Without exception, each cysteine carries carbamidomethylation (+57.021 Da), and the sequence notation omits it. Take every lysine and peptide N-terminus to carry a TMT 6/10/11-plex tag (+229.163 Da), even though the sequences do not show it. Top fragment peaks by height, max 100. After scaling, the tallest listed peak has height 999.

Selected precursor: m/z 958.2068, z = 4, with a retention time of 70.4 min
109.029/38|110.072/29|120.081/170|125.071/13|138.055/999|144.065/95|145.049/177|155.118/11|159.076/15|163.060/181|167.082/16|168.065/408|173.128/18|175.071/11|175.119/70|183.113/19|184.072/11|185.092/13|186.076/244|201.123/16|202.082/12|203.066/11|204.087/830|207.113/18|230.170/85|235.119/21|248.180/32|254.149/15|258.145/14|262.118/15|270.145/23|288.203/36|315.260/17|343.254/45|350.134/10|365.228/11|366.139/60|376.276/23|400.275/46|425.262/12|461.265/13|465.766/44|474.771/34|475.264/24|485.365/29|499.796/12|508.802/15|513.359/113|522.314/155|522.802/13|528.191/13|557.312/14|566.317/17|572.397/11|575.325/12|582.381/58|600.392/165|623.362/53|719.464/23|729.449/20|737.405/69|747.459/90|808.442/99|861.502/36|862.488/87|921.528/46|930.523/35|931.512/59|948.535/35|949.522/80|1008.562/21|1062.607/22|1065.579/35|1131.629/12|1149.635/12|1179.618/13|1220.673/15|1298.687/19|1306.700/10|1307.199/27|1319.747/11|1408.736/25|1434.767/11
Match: none found
Observed mass: 3828.798 Da

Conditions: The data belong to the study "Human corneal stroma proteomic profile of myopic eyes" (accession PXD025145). Material from Homo sapiens was analysed. Recorded for this sample: run type: fraction series; material: corneal stroma tissue (surgical lenticule); clinical group: myopia; tmt channels: low myopia (3 pools) and high myopia (3 pools); fraction: fraction 14. Digestion enzyme: trypsin. Instrument: Q Exactive; fragmentation: HCD.